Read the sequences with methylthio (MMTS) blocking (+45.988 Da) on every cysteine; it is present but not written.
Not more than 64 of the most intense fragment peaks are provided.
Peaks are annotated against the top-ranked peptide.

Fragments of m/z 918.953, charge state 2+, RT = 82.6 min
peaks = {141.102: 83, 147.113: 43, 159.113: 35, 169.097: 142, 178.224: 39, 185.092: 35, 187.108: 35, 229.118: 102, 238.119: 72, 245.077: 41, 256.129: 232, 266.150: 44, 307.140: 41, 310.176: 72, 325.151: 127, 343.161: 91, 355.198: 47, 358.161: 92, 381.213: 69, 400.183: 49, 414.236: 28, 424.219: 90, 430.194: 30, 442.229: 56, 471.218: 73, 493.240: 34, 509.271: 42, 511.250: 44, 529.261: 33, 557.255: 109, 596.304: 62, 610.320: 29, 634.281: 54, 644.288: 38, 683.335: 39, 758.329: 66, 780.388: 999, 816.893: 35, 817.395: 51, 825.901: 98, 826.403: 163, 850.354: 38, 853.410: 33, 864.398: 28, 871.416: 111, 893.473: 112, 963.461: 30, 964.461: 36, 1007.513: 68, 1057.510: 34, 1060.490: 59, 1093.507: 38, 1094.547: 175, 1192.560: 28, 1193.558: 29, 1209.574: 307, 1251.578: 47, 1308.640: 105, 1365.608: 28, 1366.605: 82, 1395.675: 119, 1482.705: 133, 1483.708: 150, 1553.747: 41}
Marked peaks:
147.113 → y1
310.176 → y2
381.213 → y3
509.271 → y4
596.304 → y5
683.335 → y6
780.388 → y7
893.473 → y8
1007.513 → y9
1094.547 → y10
1209.574 → y11
1308.640 → y12
1395.675 → y13
1482.705 → y14
1553.747 → y15
825.901 → y16^2
187.108 → b2
355.198 → b4
442.229 → b5
529.261 → b6
1057.510 → b11
816.893 → y16-18^2
817.395 → y16-17^2
169.097 → b2-18
266.150 → b3-18
424.219 → b5-18
511.250 → b6-18
610.320 → b7-18
159.113 → a2
414.236 → a5
185.092 → internal SP
238.119 → internal SPA-18
256.129 → internal SPA
343.161 → internal SPAS
400.183 → internal PSSQ
430.194 → internal DSNI
471.218 → internal PSSQA
557.255 → internal PASSVD
634.281 → internal PSSQAY
826.403 → y16^2+i
1483.708 → y14+i
Leading candidate: VSPASSVDSNIPSSQAYK 0.99
PTMs: none; Elemental formula: C78H125N21O30; Monoisotopic mass: 1835.8901 Da; Cleavages seen: 16 of 17; Protein's organism: Mus musculus
Probably mixed in: IDEIDGTEVEETQTEK, charge 2, m/z 918.42; its peaks: b2 229.118, b3 358.161, y7 864.398, y8 963.461, y10 1193.558, y12 1365.608

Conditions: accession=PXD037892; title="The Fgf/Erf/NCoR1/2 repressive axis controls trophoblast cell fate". The sample material stems from Mus musculus. Conditions of this sample: strain: TSGFP trophoblast stem cell line; material: trophoblast stem cells; genotype: Tbl1x-3xFlag overexpression; treatment: PD0325901; dose: 3 µM; extract: anti-FLAG co-immunoprecipitation of nuclear extract, on-bead digest; method: Orbitrap Fusion Lumos. Protease: trypsin. Precursor fragmentation: HCD.